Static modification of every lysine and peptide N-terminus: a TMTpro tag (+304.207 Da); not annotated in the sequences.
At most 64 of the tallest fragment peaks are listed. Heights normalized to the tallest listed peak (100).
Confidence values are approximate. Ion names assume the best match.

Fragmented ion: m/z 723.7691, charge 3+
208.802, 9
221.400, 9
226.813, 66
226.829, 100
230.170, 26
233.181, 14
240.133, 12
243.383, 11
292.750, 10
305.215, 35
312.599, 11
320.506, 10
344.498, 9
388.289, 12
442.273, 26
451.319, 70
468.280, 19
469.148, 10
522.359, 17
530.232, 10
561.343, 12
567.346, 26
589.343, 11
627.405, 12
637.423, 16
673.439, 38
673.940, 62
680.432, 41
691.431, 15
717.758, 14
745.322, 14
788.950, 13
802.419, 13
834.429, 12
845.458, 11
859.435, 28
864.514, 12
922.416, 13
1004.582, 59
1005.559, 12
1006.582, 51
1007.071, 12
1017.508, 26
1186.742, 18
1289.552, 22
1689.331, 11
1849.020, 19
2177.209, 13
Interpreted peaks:
- 451.319: y1
- 522.359: y2
- 627.405: y6²⁺
- 864.514: y11²⁺
- 442.273: b1
- 589.343: b2
- 845.458: b5
- 788.950: b9²⁺
- 561.343: a2
- 717.758: parent-H2O³⁺
- 305.215: intact tag
Possible identities:
1) HFNAAALKDAAK - very strong
Modified residues: only the fixed ones
Chemical formula: C80[13C]21H164N20[15N]6O25
Mass error: -1.5 ppm
Bonds covered: 7 of 11
From protein: Dys protein (dys, Q6MKN9)
Residues: 14-25
Taxon: Bdellovibrio bacteriovorus
Order taken from the database: N3-A5, L7-D9

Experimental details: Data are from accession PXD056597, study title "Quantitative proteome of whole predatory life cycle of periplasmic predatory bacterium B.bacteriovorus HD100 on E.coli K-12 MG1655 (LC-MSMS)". In terms of species, the sample is from Bdellovibrio bacteriovorus HD100. Sample details: strain: HD100 and K-12 MG1655; material: cell pellet; genotype: wild type; medium: Ca/HEPES buffer. Digestion: trypsin. Data acquired on Orbitrap Fusion Lumos.